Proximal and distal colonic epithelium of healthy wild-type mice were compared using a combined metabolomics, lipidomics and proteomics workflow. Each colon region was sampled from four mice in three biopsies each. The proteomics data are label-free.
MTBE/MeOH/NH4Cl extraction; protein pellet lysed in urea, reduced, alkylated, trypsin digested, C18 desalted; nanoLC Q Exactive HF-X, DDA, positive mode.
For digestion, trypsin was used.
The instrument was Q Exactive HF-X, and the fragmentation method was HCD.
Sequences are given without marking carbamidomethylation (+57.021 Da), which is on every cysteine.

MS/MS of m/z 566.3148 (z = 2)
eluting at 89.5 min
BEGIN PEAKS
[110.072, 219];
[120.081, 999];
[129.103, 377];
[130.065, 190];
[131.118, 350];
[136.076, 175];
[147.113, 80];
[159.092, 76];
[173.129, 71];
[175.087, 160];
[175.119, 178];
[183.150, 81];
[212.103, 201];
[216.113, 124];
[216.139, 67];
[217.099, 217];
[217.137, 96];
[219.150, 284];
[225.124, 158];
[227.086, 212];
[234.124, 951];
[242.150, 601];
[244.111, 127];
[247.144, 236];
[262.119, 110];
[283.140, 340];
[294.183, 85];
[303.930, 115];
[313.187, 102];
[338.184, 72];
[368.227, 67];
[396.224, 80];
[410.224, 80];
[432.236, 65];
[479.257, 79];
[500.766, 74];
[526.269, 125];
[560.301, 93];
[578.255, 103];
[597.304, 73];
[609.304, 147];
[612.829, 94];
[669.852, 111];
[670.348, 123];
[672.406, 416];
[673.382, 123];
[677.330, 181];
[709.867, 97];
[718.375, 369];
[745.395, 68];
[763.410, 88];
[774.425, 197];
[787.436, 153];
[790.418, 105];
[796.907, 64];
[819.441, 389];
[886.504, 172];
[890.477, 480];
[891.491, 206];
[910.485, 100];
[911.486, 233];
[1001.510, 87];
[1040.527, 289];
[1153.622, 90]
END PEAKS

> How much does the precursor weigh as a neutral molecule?
Mass (neutral) 1130.615 Da, computed as (m/z − 1.00728) × 2.

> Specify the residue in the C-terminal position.
K = lysine.

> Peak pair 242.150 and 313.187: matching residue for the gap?
The observed gap, 71.037, agrees with the residue mass of alanine (A), 71.037.

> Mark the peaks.
y_1 147.113
y_2 294.183
y_4 609.304
y_6 819.441
y_6 2+ 410.224
y_7 890.477
b_2 242.150
b_3 313.187
y_1-H2O 129.103
y_8-NH3 1001.510
y_8-H2O 2+ 500.766
b_2-NH3 225.124
int PIWE 526.269
immonium F 120.081
immonium W 159.092

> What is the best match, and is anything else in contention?
LQAPIWEFK (confidence 0.99)

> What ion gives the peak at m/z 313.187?
Ion b_3 is the peak at m/z 313.187: the first 3 residues (LQA), charge 1+.

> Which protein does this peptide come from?
Bis(monoacylglycero)phosphate synthase CLN5 (Cln5, Q3UMW8), residues 80 to 88.

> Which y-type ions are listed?
y1, y2, y4, y6 and y7.